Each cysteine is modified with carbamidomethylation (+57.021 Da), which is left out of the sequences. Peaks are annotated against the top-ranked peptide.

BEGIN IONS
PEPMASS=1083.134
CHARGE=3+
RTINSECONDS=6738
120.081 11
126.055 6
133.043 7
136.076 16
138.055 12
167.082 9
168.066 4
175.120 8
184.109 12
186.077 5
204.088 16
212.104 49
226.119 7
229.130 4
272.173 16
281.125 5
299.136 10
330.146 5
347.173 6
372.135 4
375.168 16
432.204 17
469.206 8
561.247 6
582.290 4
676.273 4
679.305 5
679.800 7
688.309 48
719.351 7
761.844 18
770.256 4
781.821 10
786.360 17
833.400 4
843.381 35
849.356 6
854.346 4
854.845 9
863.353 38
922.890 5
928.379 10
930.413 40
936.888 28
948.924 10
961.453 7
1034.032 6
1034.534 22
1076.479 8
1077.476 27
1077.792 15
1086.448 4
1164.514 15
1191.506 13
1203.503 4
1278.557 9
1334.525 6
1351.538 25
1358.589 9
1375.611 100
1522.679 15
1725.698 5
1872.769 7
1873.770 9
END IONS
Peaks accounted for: 175.12 y1 +R, 272.17 y2 +P, 432.20 y3 +C, 561.25 y4 +E, 281.13 y4^2, 786.36 y6 +PQ, 843.38 y7 +G, 930.41 y8 +S, 1077.48 y9 +F, 1164.51 y10 +S, 1278.56 y11 +N, 1375.61 y12 +P, 688.31 y12^2, 1522.68 y13 +F, 761.84 y13^2, 948.92 y16^2 +PNY, 1086.45 y18^2 +DC, 469.21 b5, 582.29 b6 +I, 719.35 b7 +H, 833.40 b8 +N, 961.45 b9 +Q, 1076.48 b10 +D, 1191.51 b11 +D, 1351.54 b12 +C, 676.27 b12^2, 781.82 b14^2 +PN, 1725.70 b15 +Y, 863.35 b15^2, 1872.77 b16 +F, 936.89 b16^2, 1358.59 y12-NH3, 679.31 y12-H2O^2, 679.80 y12-NH3^2, 854.35 b15-H2O^2, 854.85 b15-NH3^2, 928.38 b16-NH3^2, 184.11 internal PN-CO, 212.10 internal PN, 226.12 internal PQ, 299.14 internal PNS, 372.14 internal CPN, 375.17 internal PNY, 120.08 immonium F, 133.04 immonium C(cam), 136.08 immonium Y, 1873.77 b16 iso1
Peptide call: DGPQAIHNQDDCPNYFPNSFSGPQECPR [0.99]
Modifications: only the fixed ones
Matched intensity: 85%
Bond coverage: 21 of 27
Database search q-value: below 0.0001
Neutral mass: 3246.380 Da
Residues whose order the peaks leave open: D1-A5, P13-N14, P23-Q24

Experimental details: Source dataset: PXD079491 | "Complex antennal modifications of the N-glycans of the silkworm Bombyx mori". The sample originates from Bombyx mori. The digestion used trypsin. The mass spectrometer used was Q Exactive HF, with HCD as the fragmentation method.